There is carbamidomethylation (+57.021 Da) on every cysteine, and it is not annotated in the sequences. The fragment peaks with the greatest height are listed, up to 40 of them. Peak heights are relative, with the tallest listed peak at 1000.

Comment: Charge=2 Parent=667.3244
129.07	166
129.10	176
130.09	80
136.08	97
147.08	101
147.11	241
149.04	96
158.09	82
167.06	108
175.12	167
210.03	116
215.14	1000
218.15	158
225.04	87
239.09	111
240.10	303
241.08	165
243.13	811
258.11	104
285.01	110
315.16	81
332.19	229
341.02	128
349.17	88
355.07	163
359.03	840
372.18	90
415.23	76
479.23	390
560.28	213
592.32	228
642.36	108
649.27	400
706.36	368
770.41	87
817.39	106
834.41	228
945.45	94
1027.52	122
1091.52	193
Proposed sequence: LEEQQNLM(ox)NAK
Match probability: 99%
Mods: oxidation on M8
Chemical formula: C54H92N16O21S
Explained intensity: 62%
Backbone bonds with an ion: 9 of 10
Residues the ladder does not order: L1-E2
Peak labels: a2+ at 215.14, b2+ at 243.13, y4+ at 479.23, y6+ at 706.36, int EQ-H2O at 240.10, y1+ at 147.11, y3+ at 332.19, y5+ at 592.32, y7+ at 834.41, y9+ at 1091.52, y1-H2O+ at 129.10, y2+ at 218.15, y9-CH4SO+ at 1027.52, y6-CH4SO+ at 642.36, y7-NH3+ at 817.39, int EQ at 258.11, y8-NH3+ at 945.45, b3+ at 372.18, y7-CH4SO+ at 770.41, y3-NH3+ at 315.16, y1-NH3+ at 130.09, y4-CH4SO+ at 415.23

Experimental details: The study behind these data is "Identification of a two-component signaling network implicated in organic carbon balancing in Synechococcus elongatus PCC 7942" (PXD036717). The material is from Synechococcus elongatus PCC 7942 = FACHB-805. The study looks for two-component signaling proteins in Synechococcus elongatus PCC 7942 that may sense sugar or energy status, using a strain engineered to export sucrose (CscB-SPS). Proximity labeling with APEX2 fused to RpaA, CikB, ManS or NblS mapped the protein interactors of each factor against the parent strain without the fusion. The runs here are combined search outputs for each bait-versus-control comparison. The digest was prepared with trypsin. Acquisition was done on Q Exactive. Processing: isotope clusters collapsed and converted to charge 1; other peaks left as measured.